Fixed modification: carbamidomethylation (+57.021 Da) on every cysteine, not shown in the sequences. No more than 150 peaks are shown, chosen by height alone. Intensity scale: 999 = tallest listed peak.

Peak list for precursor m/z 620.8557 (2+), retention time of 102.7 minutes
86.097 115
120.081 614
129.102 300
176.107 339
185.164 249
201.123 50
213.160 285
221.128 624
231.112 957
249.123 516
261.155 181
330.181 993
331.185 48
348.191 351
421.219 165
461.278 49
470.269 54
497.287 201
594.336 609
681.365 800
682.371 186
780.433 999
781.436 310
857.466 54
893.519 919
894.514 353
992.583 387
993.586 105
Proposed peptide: FTVLVSPHVNK - near certain
Formula: C58H93N15O15 | From protein: Small ribosomal subunit protein uS10 (rpsJ, Q88QN6) | Protein positions: 49-59 | Taxon: Pseudomonas putida | Measured neutral mass: 1239.697 Da
Peak annotations: 780.433 [y(7)+]; 330.181 [b(3)-H2O+]; 231.112 [b(2)-H2O+]; 893.519 [y(8)+]; 681.365 [y(6)+]; 221.128 [a(2)+]; 120.081 [imm. F]; 594.336 [y(5)+]; 249.123 [b(2)+]; 992.583 [y(9)+]; 348.191 [b(3)+]; 781.436 [y(7)+ iso1]; 129.102 [y(1)-H2O+]; 213.160 [internal VL]; 185.164 [internal VL-CO]; 497.287 [y(4)+]; 682.371 [y(6)+ iso1]; 261.155 [y(2)+]; 421.219 [internal VSPH]; 86.097 [imm. L/I]; 993.586 [y(9)+ iso1]; 201.123 [internal TV]; 461.278 [b(4)+]; 331.185 [b(3)-H2O+ iso1]

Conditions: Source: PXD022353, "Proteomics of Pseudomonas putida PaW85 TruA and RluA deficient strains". Sample origin: Pseudomonas putida KT2440. Sample conditions: strain: PaW85 (KT2440 isogenic); material: whole cells; genotype: truA deletion; medium: M9 glucose + casamino acids; time: mid-log phase. The sample was digested using trypsin. Instrument of acquisition: LTQ Orbitrap XL.